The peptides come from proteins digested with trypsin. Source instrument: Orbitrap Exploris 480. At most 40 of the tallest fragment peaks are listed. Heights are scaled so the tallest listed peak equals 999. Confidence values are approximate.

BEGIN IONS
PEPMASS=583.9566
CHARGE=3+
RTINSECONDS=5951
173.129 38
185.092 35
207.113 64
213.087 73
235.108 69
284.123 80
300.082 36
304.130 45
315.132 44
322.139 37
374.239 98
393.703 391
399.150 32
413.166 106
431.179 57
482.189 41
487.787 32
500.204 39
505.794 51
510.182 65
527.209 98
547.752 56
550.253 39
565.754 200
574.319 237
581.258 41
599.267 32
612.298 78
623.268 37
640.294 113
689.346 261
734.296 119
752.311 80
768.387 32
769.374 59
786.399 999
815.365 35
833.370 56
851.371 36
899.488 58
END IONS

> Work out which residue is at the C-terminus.
Lysine, symbol K.

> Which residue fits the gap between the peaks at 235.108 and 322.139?
The distance between the peaks is 87.031, which fits the residue mass of serine (S), 87.032.

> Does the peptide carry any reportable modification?
Modifications to report: none.

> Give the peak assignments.
  786.399 y7
  393.703 y7²⁺
  689.346 y6
  574.319 y5
  734.296 b7-H2O
  640.294 internal PDAENL
  413.166 internal PDAE
  374.239 y3
  527.209 internal PDAEN
  752.311 b7
  284.123 internal PDA
  213.087 internal PD
  235.108 b2
  207.113 a2
  769.374 y7-NH3
  899.488 y8
  431.179 internal SLDD
  833.370 b8-H2O
  304.130 b3-H2O
  315.132 internal AEN
  550.253 b5
  322.139 b3
  851.371 b8
  185.092 internal PD-CO
  768.387 y7-H2O

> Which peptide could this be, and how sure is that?
YASLDDSVIPDAENLK
Assignment confidence: 0.99

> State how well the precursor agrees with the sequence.
Theory gives m/z 583.9562; the error is then +0.6 ppm.

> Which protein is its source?
2,3-bisphosphoglycerate-dependent phosphoglycerate mutase (gpmA, Q04JB4), residues 138 to 153.

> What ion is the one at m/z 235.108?
It is b2 at m/z 235.108: the first 2 residues (YA), charge 1+.